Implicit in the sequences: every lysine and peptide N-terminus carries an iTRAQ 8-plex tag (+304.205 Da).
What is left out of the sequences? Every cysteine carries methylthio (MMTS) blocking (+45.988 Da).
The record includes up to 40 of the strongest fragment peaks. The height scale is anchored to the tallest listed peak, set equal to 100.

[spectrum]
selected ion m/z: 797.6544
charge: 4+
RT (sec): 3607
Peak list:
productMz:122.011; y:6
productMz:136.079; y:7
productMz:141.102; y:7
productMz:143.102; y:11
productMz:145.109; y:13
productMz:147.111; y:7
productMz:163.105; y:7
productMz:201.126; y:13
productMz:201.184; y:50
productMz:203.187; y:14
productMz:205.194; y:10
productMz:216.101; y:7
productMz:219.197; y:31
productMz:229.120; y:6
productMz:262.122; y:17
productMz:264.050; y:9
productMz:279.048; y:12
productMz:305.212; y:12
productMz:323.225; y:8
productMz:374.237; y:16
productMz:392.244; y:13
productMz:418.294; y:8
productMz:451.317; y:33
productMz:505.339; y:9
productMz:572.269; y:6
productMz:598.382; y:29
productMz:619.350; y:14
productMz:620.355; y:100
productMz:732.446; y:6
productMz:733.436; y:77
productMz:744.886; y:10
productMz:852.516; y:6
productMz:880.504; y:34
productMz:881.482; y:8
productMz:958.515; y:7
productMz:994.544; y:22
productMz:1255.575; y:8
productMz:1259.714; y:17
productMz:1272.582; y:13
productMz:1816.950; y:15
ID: SLDLFNCEVTNLNDYRENVFK 99%
Modified residues: only the fixed ones | Elemental formula: C126[13C]14H219N35[15N]2O43S2 | Calculated mass: 3186.5939 Da | Matched intensity: 60% | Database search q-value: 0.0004 | Observed mass: 3186.588 Da
Marked peaks:
229.12 LD internal
279.05 CE internal
305.21 whole tag
392.24 b1
451.32 y1
505.34 b2
598.38 y2
620.36 b3
733.44 b4
744.89 y9++
852.52 a5
880.50 b5
958.52 y13++
994.54 b6
1255.58 b8-NH3
1259.71 y7
1272.58 b8
1816.95 y12

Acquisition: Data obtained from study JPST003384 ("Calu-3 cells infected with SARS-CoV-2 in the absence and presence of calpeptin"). The sample material stems from Homo sapiens. Experimental condition: strain: Calu-3; material: cells. Peptides were produced with trypsin as the protease. MS/MS acquired on TripleTOF 5600.